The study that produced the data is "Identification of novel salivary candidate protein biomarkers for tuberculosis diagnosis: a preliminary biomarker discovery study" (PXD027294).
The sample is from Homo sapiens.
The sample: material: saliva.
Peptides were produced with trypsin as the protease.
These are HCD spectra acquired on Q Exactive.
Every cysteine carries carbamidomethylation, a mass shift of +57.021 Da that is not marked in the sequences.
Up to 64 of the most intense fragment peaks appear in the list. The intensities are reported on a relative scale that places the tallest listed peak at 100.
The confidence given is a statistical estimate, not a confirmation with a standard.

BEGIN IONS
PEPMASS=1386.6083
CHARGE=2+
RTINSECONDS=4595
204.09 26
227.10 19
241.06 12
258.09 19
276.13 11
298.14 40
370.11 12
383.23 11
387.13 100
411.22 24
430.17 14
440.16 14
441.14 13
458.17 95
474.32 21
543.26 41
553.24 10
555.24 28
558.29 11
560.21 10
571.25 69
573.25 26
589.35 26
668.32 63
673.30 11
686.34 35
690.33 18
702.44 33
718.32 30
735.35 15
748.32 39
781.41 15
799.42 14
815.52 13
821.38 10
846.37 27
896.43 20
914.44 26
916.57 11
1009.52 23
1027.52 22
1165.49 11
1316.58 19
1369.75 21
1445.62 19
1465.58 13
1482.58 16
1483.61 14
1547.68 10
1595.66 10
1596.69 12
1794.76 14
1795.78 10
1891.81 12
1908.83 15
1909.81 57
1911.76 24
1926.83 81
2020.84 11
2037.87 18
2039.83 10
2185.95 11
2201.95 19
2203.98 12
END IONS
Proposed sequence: CPEALFQPSFLGMESCGIHETTFN
How sure: 90%
Calculated monoisotopic mass: 2771.2030 Da
Cleavages seen: 10 of 23
Precursor neutral mass: 2771.202 Da
Specificity: one end was not made by the enzyme
Residues whose order the peaks leave open: C1-P2, P8-F10, G12-E14, S15-I18, H19-N24
Peak assignments:
227.10  int PE
258.09  b2
276.13  int FQ
298.14  int PEA
387.13  b3
411.22  int PEAL
430.17  a4
440.16  b4-H2O
458.17  b4
543.26  a5
553.24  b5-H2O
571.25  b5
690.33  a6
718.32  b6
748.32  y6
846.37  b7
1165.49  y10
1465.58  y13-NH3
1482.58  y13
1595.66  y14
1908.83  y17-H2O
1909.81  y17-NH3
1926.83  y17
2037.87  y18-NH3
2201.95  y19